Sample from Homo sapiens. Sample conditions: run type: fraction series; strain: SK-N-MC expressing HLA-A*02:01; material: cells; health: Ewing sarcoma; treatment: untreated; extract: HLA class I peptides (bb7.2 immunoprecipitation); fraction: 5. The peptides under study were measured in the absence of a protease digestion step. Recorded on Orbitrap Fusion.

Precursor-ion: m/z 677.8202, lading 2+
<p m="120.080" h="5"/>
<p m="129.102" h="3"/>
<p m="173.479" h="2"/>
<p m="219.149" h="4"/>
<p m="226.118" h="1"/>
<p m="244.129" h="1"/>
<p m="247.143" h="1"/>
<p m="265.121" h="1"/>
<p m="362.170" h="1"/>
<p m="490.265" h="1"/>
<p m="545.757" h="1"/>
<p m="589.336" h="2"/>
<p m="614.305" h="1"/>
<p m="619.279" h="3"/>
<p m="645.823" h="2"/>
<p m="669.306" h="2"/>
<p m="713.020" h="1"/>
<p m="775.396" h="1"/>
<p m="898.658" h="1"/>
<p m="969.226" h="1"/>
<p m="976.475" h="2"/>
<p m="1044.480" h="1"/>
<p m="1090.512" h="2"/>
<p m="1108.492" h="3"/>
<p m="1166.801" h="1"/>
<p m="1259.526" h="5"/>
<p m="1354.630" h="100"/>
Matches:
- FVDKVGESNNM(+15.99)V 0.99
Modified residues: oxidation on M11; Molecular formula: C57H91N15O21S; Precursor mass error: +1.8 ppm; Intensity explained: 87%; Backbone bonds with an ion: 8 of 11; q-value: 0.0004; Residues whose order the peaks leave open: F1-V2, G6-E7, S8-N9
Fragment matches: 120.080 is immonium F; 219.149 is a2; 247.143 is b2; 265.121 is y2; 362.170 is b3; 490.265 is b4; 545.757 is b10 2+; 589.336 is b5; 619.279 is b11 2+; 645.823 is parent-CH4SO 2+; 669.306 is parent-NH3 2+; 775.396 is b7; 976.475 is b9; 1090.512 is b10; 1108.492 is y10; 1354.630 is parent